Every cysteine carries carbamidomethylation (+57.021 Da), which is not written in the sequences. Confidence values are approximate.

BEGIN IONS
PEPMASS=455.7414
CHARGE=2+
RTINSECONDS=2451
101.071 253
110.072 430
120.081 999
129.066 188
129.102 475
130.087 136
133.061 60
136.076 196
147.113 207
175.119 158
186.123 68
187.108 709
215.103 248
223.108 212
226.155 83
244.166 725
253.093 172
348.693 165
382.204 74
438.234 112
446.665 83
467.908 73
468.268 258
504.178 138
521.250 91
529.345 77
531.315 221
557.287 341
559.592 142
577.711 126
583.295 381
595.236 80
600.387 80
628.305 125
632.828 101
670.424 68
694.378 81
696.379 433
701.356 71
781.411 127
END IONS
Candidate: DVLDGHVR
Assignment confidence: high, 98%
Other contenders: none found
Modifications: none
Elemental formula: C38H63N13O13
Explained intensity: 32%
Cleavages seen: 4 of 7
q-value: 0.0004
From protein: Desmoplakin (Dsp, E9Q557)
Organism: Mus musculus
Precursor neutral mass: 909.468 Da
Order taken from the database: D1-V2, G5-V7
Peak labels:
- immonium H, 110.072
- y1, 175.119
- a2, 187.108
- b2, 215.103
- y6^2+, 348.693
- y4, 468.268
- y5, 583.295
- y6, 696.379

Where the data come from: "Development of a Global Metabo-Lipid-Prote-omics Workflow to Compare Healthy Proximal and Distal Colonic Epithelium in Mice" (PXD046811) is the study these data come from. The sample material stems from Mus musculus. Digestion: trypsin. Mass spectrometer Q Exactive HF-X, fragmentation HCD.